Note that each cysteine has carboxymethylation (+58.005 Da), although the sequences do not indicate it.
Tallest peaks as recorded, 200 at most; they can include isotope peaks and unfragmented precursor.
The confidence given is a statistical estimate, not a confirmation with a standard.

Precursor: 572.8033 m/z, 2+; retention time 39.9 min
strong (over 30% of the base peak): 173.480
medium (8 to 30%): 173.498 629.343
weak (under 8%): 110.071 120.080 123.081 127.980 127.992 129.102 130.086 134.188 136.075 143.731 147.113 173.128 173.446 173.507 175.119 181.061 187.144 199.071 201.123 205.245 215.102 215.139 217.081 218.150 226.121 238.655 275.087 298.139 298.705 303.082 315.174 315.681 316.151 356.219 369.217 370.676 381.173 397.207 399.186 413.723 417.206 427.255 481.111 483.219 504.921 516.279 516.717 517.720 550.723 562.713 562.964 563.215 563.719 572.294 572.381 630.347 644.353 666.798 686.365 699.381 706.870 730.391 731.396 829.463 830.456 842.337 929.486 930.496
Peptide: VDTVTPPYPR
Confidence: very strong
Lower-ranked matches: none in contention
Elemental formula: C52H81N13O16 | Cleavages seen: 5 of 9 | Measured neutral mass: 1143.592 Da | Order not shown by the fragments: V1-D2, P6-P9
Assigned peaks:
immonium Y 136.075
y1 175.119
b2 215.102
b3-H2O 298.139
y5 2+ 315.174
b3 316.151
b4-H2O 397.207
y5 629.343
y5 isotope 630.347
y6 730.391
y6 isotope 731.396
y7 829.463
y8 930.496

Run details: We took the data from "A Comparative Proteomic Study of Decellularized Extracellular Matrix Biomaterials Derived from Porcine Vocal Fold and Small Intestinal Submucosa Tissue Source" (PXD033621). Organism(s): Sus scrofa. Sample details: material: vocal fold; treatment: decellularized. Enzyme used for proteolysis: trypsin. Which instrument? Orbitrap Fusion.